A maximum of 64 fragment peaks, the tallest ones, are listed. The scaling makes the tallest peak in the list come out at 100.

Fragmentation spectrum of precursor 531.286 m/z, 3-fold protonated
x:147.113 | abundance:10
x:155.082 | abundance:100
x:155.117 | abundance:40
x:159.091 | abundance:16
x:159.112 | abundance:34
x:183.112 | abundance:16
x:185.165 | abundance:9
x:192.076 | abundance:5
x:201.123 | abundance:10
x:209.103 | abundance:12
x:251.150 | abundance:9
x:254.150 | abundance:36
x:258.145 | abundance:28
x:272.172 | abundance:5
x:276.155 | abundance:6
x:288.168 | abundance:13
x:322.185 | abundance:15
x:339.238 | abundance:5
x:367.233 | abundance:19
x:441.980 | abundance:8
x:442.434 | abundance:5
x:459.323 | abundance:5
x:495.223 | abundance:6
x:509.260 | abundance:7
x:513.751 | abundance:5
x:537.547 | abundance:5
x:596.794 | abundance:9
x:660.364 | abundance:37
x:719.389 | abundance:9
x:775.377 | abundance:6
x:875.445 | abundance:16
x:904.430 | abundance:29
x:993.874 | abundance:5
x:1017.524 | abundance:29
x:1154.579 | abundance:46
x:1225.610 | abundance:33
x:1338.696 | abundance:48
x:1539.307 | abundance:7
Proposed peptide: [Delta:H(2)C(2)]-AGVLAHLEDIRDEK - 90%
Monoisotopic mass: 1590.8366 Da
Share of listed intensity explained: 70%
Cleavages seen: 9 of 13
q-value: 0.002
Neutral mass: 1590.836 Da
Order taken from the database: A1-G2, E8-D9, I10-D12
Matched peaks: y(1) 147.113, b(2) 155.082, internal AH 209.103, internal HL 251.150, b(3) 254.150, y(2)-H2O 258.145, y(2) 276.155, b(6)^2 288.168, internal LAH 322.185, a(4) 339.238, b(4) 367.233, y(8)^2 509.260, y(5) 660.364, y(12)^2 719.389, y(7) 904.430, y(8) 1017.524, y(9) 1154.579, y(10) 1225.610, y(11) 1338.696

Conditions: Sample source (organism): Caenorhabditis elegans. Recorded for this sample: material: whole worm lysate, RNA bait pulldown; time: gravid adult; medium: NGM plates with E. coli HB101. Peptides were generated by digestion with trypsin. The mass spectrometer used for acquisition was Q Exactive. The peak lists were processed by MaxQuant, which moves fragments of known charge to their 1+ m/z.